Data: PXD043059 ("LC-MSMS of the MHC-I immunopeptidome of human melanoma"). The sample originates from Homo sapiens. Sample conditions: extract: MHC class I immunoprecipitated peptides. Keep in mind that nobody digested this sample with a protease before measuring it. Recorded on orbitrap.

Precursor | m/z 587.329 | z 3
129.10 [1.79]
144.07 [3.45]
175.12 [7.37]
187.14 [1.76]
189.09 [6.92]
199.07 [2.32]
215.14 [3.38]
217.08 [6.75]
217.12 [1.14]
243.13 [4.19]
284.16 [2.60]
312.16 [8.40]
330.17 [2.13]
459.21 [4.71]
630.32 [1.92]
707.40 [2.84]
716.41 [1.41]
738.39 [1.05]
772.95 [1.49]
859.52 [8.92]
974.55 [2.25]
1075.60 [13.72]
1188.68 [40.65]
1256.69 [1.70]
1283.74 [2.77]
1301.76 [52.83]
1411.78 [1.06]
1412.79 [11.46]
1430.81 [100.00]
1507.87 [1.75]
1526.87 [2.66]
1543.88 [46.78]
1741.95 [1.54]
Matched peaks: 175.12 y1, 859.52 y7, 974.55 y8, 1075.60 y9, 1188.68 y10, 1301.76 y11, 1430.81 y12, 1543.88 y13, 217.08 b2, 330.17 b3, 459.21 b4, 1412.79 y12-H2O, 707.40 y12-NH3²⁺, 1526.87 y13-NH3, 199.07 b2-H2O, 312.16 b3-H2O, 189.09 a2, 187.14 internal-TI-CO, 215.14 internal-TI, 243.13 internal-IE
Proposed sequence: DTIEIITDRQSGKKR (near certain, 99%)
Modifications: none
Formula: C73H130N24O26
Monoisotopic mass: 1758.9588 Da
Protein match: Heterogeneous nuclear ribonucleoproteins A2/B1 (HNRNPA2B1, P22626)
Location: 139-153
Organism: Homo sapiens
Measured neutral mass: 1758.965 Da
Order taken from the database: D1-T2, R9-K14